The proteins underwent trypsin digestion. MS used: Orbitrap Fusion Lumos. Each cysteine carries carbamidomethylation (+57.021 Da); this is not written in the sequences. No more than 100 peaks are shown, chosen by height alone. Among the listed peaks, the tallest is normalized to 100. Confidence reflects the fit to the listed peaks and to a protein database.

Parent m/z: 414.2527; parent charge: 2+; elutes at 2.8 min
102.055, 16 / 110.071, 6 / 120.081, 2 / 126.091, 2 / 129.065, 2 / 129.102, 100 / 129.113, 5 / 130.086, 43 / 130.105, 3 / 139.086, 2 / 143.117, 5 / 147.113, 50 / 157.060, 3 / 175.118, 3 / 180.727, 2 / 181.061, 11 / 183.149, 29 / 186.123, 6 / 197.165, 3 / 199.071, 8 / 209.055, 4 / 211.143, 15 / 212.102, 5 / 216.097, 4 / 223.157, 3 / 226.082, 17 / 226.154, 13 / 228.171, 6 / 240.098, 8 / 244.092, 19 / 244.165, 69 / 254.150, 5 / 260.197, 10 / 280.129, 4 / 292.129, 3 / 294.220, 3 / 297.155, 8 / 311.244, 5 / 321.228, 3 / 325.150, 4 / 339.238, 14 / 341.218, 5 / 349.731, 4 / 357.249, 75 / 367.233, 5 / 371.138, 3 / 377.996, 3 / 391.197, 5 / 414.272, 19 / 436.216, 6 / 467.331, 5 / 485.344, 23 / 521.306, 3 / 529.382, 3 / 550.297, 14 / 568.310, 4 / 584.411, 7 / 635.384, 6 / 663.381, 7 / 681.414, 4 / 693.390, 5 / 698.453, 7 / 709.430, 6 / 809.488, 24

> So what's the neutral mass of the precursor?
Take the m/z, subtract 1.00728, multiply what remains by 2, and you get 826.491 Da.

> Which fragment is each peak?
a1+ at 102.055, y1-H2O+ at 129.102, y1-NH3+ at 130.086, y1-H2O+ iso1 at 130.105, y1+ at 147.113, int(PI-CO) at 183.149, int(PI) at 211.143, a2+ at 216.097, b2-H2O+ at 226.082, int(KP) at 226.154, int(VK) at 228.171, b2+ at 244.092, y2+ at 260.197, b3-H2O+ at 325.150, y3-H2O+ at 339.238, y6-NH3++ at 341.218, y6++ at 349.731, y3+ at 357.249, y4-H2O+ at 467.331, y4+ at 485.344, b5-H2O+ at 550.297, b5+ at 568.310, y5+ at 584.411, b6-H2O+ at 663.381, y6+ at 698.453

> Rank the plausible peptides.
ENVKPIK - 99%

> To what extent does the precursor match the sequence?
Theory gives m/z 414.2529; the error is then -0.5 ppm.

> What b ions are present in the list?
b2 and b5.